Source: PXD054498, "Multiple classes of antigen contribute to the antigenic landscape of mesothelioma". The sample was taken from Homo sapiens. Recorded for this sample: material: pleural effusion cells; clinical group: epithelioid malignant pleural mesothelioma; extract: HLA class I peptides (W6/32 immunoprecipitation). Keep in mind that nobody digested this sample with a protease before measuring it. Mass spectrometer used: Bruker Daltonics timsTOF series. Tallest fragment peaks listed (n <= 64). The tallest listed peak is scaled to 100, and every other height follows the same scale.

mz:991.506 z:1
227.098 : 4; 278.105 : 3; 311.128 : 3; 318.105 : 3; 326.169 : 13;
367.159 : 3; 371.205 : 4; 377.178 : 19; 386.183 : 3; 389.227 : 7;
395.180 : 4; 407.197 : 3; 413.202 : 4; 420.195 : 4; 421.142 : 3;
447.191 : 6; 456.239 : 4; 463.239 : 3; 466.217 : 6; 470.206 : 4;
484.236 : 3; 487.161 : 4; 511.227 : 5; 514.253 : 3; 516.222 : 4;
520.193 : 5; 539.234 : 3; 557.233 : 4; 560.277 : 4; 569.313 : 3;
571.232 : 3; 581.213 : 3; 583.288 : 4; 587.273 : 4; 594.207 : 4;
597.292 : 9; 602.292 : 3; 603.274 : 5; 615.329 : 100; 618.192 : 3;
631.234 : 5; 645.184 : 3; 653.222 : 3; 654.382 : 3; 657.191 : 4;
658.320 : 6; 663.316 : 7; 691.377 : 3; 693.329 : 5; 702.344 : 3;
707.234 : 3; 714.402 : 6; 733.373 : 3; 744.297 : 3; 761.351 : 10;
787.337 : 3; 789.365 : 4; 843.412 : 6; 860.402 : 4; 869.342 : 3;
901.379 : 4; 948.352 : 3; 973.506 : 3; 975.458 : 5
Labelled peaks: 389.227 -> y4+ | 615.329 -> y6+ +PE | 714.402 -> y7+ +V | 278.105 -> b2+ +NY | 377.178 -> b3+ +V | 603.274 -> b5+ +PE | 702.344 -> b6+ +V | 789.365 -> b7+ +S | 860.402 -> b8+ +A | 973.506 -> prec-H2O+ | 227.098 -> int PE | 326.169 -> int VPE | 413.202 -> int PEVS | 484.236 -> int PEVSA
Sequence: NYVPEVSAL - almost certain
Molecular formula: C45H70N10O15 | Calculated monoisotopic mass: 990.5022 Da | Intensity explained: 47% | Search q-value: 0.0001 | Protein match: Small ribosomal subunit protein eS17 (RPS17, P08708) | Position in protein: 83-91